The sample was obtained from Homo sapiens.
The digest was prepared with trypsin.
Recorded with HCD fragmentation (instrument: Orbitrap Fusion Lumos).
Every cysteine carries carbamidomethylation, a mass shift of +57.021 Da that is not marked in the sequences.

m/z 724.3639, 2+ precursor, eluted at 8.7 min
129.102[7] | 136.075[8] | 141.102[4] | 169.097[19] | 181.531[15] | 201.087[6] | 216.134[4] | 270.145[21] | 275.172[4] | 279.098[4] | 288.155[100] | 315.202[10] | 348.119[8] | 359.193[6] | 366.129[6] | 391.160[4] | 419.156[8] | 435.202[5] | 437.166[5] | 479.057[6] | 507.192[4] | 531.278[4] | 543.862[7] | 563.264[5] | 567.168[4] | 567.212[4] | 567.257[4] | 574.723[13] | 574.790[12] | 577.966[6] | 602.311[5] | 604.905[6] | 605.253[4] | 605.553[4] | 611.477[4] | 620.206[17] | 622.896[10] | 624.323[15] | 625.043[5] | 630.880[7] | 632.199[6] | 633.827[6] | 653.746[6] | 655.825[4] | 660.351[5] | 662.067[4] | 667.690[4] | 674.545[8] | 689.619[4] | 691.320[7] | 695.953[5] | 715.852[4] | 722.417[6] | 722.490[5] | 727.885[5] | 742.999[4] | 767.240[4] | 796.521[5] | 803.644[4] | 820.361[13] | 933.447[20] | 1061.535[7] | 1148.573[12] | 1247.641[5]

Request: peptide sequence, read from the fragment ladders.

Precursor (2+) at m/z 724.3639: neutral mass 1446.713 Da.

The y series goes from the C-terminus, and its starting value is water plus a proton (19.018):
y2 275.172: +256.154 = a gap (could be K + Q, in either order)
y3 435.202: +160.030 = C(+57.02)
y4 563.264: +128.062 = Q
y5 691.320: +128.056 = Q
y6 820.361: +129.041 = E
y7 933.447: +113.086 = L/I
y8 1061.535: +128.088 = K
y9 1148.573: +87.038 = S
y10 1247.641: +99.068 = V
What remains between the final y ion and the whole peptide (MH+)? 200.08 = a gap (could be A + E, in either order)

Combined: <200.08>VSKLEQQC<256.154>. These steps give only the mass of each gap. Read L as L or I.

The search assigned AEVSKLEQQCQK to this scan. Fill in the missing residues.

AE accounts for the 200.08 gap (calc. 200.080).
QK accounts for the 256.154 gap (calc. 256.154).
Peptide mass: 1446.714 Da (calculated).

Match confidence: almost certain, 99%
Fragment annotation:
275.172,y2
435.202,y3
563.264,y4
691.320,y5
820.361,y6
933.447,y7
1061.535,y8
531.278,y8 2+
1148.573,y9
574.790,y9 2+
1247.641,y10
624.323,y10 2+
201.087,b2
129.102,y1-H2O
715.852,p-NH3 2+
315.202,int(VSK)